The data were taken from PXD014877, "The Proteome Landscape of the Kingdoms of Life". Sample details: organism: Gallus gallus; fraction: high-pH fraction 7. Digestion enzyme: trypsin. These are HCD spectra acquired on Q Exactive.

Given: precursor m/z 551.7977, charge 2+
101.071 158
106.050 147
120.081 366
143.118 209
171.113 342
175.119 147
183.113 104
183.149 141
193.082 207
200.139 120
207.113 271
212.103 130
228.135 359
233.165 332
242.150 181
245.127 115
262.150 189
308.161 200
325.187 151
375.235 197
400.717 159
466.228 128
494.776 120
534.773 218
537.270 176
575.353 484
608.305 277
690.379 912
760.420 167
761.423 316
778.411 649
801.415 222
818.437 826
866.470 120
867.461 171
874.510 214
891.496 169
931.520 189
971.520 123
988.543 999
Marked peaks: y4 (466.228); y5 +A (537.270); y6 +A (608.305); y8 +GL (778.411); y9 +I (891.496); y10 +P (988.543); y10(2+) (494.776); b2 +NP (212.103); b3 +I (325.187); y10-NH3 (971.520); b3-NH3 (308.161); internal GLA (242.150); imm(F) (120.081)
Peptide call: NPIGLAAGFDK
P(correct): 35%
Competing matches: NPIGIAAGFDK (prob. 30%); NPLGLAAGFDK (prob. 30%)
These differ only by I and L, which have the same mass.